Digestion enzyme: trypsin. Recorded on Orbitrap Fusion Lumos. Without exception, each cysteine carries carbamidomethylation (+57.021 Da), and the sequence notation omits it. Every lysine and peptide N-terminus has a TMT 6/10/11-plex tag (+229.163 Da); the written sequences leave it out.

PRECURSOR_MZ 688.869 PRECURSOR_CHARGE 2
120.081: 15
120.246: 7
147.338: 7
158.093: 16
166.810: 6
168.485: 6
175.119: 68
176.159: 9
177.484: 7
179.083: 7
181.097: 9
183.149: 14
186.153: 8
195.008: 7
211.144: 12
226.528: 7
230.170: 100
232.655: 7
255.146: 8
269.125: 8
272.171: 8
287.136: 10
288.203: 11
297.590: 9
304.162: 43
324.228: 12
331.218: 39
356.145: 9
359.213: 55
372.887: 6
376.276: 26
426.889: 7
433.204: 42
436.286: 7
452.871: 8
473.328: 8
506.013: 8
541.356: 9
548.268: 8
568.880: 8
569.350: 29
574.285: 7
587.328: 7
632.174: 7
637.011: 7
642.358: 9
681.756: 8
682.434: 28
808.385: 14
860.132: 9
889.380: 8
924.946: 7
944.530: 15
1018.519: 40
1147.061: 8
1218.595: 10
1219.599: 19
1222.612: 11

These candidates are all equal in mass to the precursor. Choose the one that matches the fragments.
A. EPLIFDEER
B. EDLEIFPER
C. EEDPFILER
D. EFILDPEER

Best fit: A
The b and y ions that match come to 9 for A, 5 for B, 4 for C and 6 for D.

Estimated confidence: confident, 99%
Ions assigned: 120.081: imm(F), 158.093: y1-NH3, 175.119: y1, 183.149: int PL-CO, 211.144: int PL, 230.170: intact tag, 287.136: y2-NH3, 304.162: y2, 324.228: int PLI, 331.218: a1, 359.213: b1, 433.204: y3, 541.356: a3, 569.350: b3, 682.434: b4, 808.385: y6, 944.530: b6, 1018.519: y8